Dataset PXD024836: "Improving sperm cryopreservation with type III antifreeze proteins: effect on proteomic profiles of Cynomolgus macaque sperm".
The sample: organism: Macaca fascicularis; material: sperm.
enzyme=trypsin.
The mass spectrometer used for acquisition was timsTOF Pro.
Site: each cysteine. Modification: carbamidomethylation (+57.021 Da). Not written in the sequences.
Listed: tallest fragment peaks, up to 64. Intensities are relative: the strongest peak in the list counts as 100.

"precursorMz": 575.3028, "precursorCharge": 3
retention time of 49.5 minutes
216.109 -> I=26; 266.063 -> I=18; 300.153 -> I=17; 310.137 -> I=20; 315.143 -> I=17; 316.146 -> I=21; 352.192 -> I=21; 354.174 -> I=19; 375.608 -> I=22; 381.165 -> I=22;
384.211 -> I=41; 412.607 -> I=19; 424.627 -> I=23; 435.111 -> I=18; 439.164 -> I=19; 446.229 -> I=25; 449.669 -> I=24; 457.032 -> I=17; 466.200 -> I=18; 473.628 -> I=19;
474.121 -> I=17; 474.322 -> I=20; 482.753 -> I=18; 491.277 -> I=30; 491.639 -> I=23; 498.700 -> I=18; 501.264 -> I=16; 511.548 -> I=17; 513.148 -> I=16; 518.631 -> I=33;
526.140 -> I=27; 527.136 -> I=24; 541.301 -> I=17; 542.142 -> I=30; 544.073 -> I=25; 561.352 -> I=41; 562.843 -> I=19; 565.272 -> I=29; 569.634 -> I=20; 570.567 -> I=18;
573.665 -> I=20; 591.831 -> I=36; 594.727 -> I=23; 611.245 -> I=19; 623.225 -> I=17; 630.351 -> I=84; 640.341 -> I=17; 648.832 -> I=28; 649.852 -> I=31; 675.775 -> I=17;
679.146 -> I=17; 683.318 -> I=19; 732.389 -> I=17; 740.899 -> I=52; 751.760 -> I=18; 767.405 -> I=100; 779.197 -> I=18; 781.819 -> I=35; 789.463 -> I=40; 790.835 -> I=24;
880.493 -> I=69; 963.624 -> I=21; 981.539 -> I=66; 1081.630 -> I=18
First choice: GWALDTVTIHNEVLR
Estimated confidence: 0.90
Modifications: none | Elemental formula: C77H122N22O23 | Cleavages seen: 7 of 14 | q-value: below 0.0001
Explained peaks: y6 at 767.405, y5 at 630.351, y7 at 880.493, y8 at 981.539, y13++ at 740.899, y6++ at 384.211, y8++ at 491.277, y11++ at 648.832, a2 at 216.109, TIH internal at 352.192, DTV internal at 316.146, p-NH3+++ at 569.634, y8-NH3++ at 482.753, b3 at 315.143, y13-NH3++ at 732.389, ALD internal at 300.153, y11-NH3++ at 640.341